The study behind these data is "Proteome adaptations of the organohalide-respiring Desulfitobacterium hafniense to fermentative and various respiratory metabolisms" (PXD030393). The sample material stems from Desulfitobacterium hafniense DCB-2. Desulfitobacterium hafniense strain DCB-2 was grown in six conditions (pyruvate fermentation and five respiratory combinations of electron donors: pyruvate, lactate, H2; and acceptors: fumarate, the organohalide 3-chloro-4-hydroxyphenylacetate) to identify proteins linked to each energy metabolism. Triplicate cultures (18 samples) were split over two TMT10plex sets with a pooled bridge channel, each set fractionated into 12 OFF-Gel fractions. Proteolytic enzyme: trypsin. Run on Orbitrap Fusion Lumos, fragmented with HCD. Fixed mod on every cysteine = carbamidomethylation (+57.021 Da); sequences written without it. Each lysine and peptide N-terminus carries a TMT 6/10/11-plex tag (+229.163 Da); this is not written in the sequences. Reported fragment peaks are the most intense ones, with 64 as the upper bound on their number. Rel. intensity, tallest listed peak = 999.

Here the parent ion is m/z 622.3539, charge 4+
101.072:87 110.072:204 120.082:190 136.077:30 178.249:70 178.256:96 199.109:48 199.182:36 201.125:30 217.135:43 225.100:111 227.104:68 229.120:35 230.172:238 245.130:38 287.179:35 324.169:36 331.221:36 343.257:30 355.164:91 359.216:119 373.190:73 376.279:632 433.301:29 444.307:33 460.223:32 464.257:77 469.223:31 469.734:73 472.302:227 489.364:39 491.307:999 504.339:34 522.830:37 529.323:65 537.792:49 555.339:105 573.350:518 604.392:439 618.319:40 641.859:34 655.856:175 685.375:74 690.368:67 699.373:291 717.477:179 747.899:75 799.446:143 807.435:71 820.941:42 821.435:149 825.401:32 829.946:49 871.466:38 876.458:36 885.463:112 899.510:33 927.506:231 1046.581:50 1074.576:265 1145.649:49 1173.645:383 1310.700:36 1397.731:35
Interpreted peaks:
* 101.072 = Imm-Q
* 110.072 = Imm-H
* 120.082 = Imm-F
* 199.109 = int TP
* 201.125 = int LD-CO
* 217.135 = int PF-CO
* 225.100 = int HS
* 227.104 = int PE
* 229.120 = int LD
* 230.172 = whole tag
* 245.130 = int PF
* 324.169 = int VHS
* 331.221 = a1
* 355.164 = int PEQ
* 359.216 = b1
* 373.190 = int PFQ
* 376.279 = y1
* 444.307 = a2
* 460.223 = int SPFQ
* 469.223 = int HSPF
* 472.302 = b2
* 491.307 = y2
* 555.339 = b3-H2O
* 573.350 = b3
* 604.392 = y3
* 655.856 = b9²⁺
* 690.368 = b10-H2O²⁺
* 699.373 = b10²⁺
* 717.477 = y4
* 747.899 = b11²⁺
* 799.446 = b5
* 821.435 = b12²⁺
* 876.458 = b13-H2O²⁺
* 885.463 = b13²⁺
* 899.510 = a6
* 927.506 = b6
* 1046.581 = a7
* 1074.576 = b7
* 1145.649 = a8
* 1173.645 = b8
* 1310.700 = b9
* 1397.731 = b10
Candidate: EITPEQFVHSPFQLLDK, almost certain, 99%
Molecular formula: C110[13C]8H182N24[15N]2O32
Calculated monoisotopic mass: 2485.3623 Da
Precursor mass error: +9.7 ppm
Intensity explained: 86%
From protein: Flavin reductase like domain-containing protein (Dhaf_2545, B8FV63)
Measured neutral mass: 2485.386 Da